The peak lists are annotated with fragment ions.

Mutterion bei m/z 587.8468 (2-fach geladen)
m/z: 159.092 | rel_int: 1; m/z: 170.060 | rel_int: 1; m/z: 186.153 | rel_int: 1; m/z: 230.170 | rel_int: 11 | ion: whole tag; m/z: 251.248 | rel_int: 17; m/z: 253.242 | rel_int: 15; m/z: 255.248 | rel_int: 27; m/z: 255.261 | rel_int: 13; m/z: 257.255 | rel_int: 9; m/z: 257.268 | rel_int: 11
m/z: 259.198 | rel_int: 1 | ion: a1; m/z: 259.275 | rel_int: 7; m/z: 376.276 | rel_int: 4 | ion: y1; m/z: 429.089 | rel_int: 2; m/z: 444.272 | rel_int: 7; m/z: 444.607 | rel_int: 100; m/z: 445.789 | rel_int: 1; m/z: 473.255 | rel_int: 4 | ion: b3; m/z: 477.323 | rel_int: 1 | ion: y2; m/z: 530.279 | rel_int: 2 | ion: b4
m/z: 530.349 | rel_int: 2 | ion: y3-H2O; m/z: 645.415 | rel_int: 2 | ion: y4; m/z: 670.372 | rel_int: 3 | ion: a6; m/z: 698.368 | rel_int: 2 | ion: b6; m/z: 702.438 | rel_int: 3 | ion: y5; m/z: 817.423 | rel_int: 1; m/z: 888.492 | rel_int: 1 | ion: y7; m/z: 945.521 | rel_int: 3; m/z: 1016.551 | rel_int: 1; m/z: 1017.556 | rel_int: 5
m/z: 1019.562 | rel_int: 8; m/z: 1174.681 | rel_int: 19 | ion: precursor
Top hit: [TMT6plex]-GGEGPATK[TMT6plex]
How sure: 0.90
Mods: a TMT 6/10/11-plex tag on the N-terminus and a TMT 6/10/11-plex tag on K8
Molecular formula: C45[13C]8H89N11[15N]2O16
Mass error: +2.6 ppm
Explained intensity: 19%
Bond coverage: 5 of 7
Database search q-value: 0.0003
Organism: Cyprinodon variegatus
Precursor neutral mass: 1173.679 Da

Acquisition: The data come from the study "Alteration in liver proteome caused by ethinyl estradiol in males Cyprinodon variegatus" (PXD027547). The origin of the sample is Cyprinodon variegatus. Sample conditions: run type: fraction series; material: liver; sex: male; TMT mix: 5 ethinyl estradiol 100 ng/L pools and 5 solvent control (DMSO) pools; time: 7 days exposure. Digested with trypsin. Instrument = LTQ Orbitrap Elite.